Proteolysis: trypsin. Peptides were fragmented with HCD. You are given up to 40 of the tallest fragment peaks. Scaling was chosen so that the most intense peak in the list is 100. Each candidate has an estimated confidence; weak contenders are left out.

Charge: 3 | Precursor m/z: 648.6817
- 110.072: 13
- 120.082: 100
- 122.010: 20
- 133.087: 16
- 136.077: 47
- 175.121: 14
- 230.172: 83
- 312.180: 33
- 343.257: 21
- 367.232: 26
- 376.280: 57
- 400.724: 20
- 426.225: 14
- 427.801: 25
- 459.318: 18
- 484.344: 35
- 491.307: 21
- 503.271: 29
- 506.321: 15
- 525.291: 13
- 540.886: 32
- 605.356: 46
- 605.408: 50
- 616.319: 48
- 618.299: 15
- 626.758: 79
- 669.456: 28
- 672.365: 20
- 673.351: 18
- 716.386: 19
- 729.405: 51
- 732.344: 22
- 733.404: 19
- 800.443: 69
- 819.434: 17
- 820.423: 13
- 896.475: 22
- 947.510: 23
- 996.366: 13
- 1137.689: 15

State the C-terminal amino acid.
K (lysine).

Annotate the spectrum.
376.280 y1 +K(+229.16), 491.307 y2 +D, 605.356 y3 +N, 733.404 y4 +Q, 896.475 y5 +Y, 616.319 b4, 729.405 b5 +L, 800.443 b6 +A, 947.510 b7 +F, 716.386 y4-NH3, 120.082 imm(F), 136.077 imm(Y), 230.172 intact tag

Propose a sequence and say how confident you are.
(+229.16)-EGAELAFTYQNDK(+229.16) (99%)